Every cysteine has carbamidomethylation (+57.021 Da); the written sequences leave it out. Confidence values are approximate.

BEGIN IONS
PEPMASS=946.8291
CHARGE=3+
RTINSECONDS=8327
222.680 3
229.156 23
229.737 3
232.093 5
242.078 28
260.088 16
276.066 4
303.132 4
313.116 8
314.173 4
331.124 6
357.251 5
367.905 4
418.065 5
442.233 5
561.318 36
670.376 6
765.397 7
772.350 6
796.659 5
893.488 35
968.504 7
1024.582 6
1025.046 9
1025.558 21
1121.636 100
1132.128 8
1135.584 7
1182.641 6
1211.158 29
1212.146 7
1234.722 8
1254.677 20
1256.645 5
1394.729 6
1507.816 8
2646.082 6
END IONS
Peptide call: DGSASGTTLLEALDCILPPTRPTDKPL 99%
Mods: only the fixed ones
Elemental formula: C122H204N32O43S
Precursor mass error: +6.1 ppm
Matched intensity: 75%
Bond coverage: 14 of 26
From protein: Elongation factor 1-alpha 1 (Eef1a1, P10126)
Protein positions: 220-246
Species: Mus musculus
Peak annotations: 229.156 -> y2, 232.093 -> a3, 242.078 -> b3-H2O, 260.088 -> b3, 276.066 -> int. DC, 303.132 -> a4, 313.116 -> b4-H2O, 314.173 -> int. LEA, 331.124 -> b4, 357.251 -> y3, 442.233 -> int. PTDK, 561.318 -> y10²⁺, 670.376 -> y6, 772.350 -> b9-H2O, 968.504 -> y17²⁺, 1024.582 -> y9, 1025.046 -> y18²⁺, 1121.636 -> y10, 1132.128 -> y20²⁺, 1182.641 -> y21²⁺, 1211.158 -> y22²⁺, 1234.722 -> y11, 1254.677 -> y23²⁺, 1507.816 -> y13

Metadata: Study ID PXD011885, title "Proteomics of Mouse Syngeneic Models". The biological source of the sample is Mus musculus. Experimental condition: strain: EL4; tumor type: T cell lymphoma; extract: membrane-enriched fraction. Proteins were subjected to digestion with trypsin. Setup: Q Exactive, HCD.